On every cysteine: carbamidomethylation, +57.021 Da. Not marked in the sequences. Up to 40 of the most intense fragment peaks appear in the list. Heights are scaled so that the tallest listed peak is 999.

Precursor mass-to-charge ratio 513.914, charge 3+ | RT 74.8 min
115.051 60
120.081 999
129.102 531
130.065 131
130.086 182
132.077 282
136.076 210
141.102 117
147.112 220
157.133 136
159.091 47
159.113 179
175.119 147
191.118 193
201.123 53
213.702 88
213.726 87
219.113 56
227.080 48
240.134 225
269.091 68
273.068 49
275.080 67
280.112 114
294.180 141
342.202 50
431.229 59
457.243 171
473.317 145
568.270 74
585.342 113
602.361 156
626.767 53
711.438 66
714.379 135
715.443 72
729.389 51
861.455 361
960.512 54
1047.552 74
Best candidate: NCFASVFEKYFK (high)
Mods: only the fixed ones
Chemical formula: C73H102N16O19S
Calculated mass: 1538.7228 Da
Bond coverage: 9 of 11
Taxon: Dreissena polymorpha
Neutral mass: 1538.720 Da
Residues the ladder does not order: N1-C2, F3-A4
Peak labels: imm. F at 120.08, y(1)-H2O at 129.10, y(1)-NH3 at 130.09, imm. Y at 136.08, y(1) at 147.11, internal-FA-CO at 191.12, internal-FA at 219.11, b(2) at 275.08, y(2) at 294.18, y(6)^2+ at 431.23, y(3) at 457.24, internal-FEKY at 568.27, y(4) at 585.34, y(5) at 714.38, y(6) at 861.46, y(7) at 960.51, y(8) at 1047.55

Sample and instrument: Sampled organism(s): Dreissena polymorpha. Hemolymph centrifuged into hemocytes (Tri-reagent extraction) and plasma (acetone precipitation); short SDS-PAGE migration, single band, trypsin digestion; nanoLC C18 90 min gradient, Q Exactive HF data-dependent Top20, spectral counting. Proteins were proteolysed with trypsin. Instrument = Q Exactive HF.